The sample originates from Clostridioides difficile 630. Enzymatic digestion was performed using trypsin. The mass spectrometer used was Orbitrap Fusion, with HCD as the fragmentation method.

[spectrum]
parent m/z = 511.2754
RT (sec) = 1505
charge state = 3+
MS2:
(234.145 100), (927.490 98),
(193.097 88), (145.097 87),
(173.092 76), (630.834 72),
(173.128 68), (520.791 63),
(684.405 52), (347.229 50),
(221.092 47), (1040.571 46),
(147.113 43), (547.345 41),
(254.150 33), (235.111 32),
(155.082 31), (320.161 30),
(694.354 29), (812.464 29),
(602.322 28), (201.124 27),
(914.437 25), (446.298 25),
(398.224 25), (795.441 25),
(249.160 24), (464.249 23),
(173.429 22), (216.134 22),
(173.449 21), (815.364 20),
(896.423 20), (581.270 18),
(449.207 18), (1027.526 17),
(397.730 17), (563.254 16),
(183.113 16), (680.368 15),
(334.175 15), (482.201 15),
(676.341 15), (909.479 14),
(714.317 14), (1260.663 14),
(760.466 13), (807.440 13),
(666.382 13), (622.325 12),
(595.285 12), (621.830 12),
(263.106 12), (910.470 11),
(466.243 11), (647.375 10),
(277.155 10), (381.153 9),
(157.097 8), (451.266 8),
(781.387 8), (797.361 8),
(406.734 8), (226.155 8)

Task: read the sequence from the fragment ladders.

The precursor is at m/z 511.2754, its charge is 3+, and its neutral mass is 1530.804 Da.

y ions, from the C-terminus, starting at water plus a proton (19.018):
y1 147.113: +128.095 = K
y2 234.145: +87.032 = S
y3 347.229: +113.084 = L/I
y4 446.298: +99.069 = V
y5 547.345: +101.047 = T
y6 684.405: +137.060 = H
y7 812.464: +128.059 = Q
y8 927.490: +115.026 = D
y9 1040.571: +113.081 = L/I
y11 1260.663: +220.092 = a gap that may be G + Y (this step gives no order)
Going from the last y ion to the whole peptide (MH+): 271.15 = an open gap

From these steps alone: [gap 271.15][gap 220.092]LDQHTVLSK. Each L may be isoleucine.

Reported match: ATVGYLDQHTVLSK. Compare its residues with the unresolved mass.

271.15: ATV, 271.153 by calculation
220.092: GY, 220.085 by calculation
The whole peptide comes to 1530.804 Da, against 1530.804 measured.

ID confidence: 99%
Ion assignments: 145.097 a2, 147.113 y1, 155.082 b2-H2O, 157.097 int. VG, 173.092 b2, 173.128 int. TV-CO, 183.113 int. TV-H2O, 193.097 int. GY-CO, 201.124 int. TV, 216.134 y2-H2O, 221.092 int. GY, 234.145 y2, 249.160 int. YL-CO, 254.150 b3-H2O, 277.155 int. YL, 320.161 int. VGY, 334.175 int. GYL, 347.229 y3, 381.153 int. DQH, 397.730 y7-H2O^2+, 398.224 y7-NH3^2+, 406.734 y7^2+, 446.298 y4, 451.266 int. HTVL, 464.249 y8^2+, 466.243 int. QHTV, 482.201 int. DQHT, 520.791 y9^2+, 547.345 y5, 602.322 y10^2+, 621.830 y11-H2O^2+, 622.325 y11-NH3^2+, 630.834 y11^2+, 680.368 y12^2+, 684.405 y6, 795.441 y7-NH3, 812.464 y7, 909.479 y8-H2O, 910.470 y8-NH3, 927.490 y8, 1040.571 y9, 1260.663 y11